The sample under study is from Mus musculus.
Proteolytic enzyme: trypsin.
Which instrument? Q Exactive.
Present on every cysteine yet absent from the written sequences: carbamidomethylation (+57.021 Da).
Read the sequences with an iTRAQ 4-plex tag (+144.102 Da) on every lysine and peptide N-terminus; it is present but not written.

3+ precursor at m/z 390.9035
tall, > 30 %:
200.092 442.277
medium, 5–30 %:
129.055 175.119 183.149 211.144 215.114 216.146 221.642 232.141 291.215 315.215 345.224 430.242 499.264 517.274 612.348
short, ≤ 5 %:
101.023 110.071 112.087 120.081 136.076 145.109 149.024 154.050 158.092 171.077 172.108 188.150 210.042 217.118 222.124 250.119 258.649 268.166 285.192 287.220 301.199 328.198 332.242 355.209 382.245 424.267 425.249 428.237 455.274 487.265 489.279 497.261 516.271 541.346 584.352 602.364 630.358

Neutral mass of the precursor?
1169.689 Da; that is (m/z − 1.00728) times 3.

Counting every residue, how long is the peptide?
Peptide length = 10 residues.

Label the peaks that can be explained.
175.119 = y1 | 232.141 = y2 | 345.224 = y3 | 442.277 = y4 | 221.642 = y4 2+ | 541.346 = y5 | 216.146 = b1 | 315.215 = b2 | 430.242 = b3 | 517.274 = b4 | 630.358 = b5 | 158.092 = y1-NH3 | 215.114 = y2-NH3 | 328.198 = y3-NH3 | 424.267 = y4-H2O | 425.249 = y4-NH3 | 499.264 = b4-H2O | 612.348 = b5-H2O | 188.150 = a1 | 287.220 = a2 | 489.279 = a4 | 602.364 = a5 | 183.149 = int PI-CO | 211.144 = int PI | 268.166 = int PIG | 112.087 = immonium R-NH3 | 145.109 = cleaved tag

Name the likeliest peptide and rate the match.
AVDSLVPIGR (0.99)

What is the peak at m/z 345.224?
The ion observed at m/z 345.224 is y3. It represents the last 3 residues (IGR), charge 1+.

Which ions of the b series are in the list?
b1, b2, b3, b4 and b5.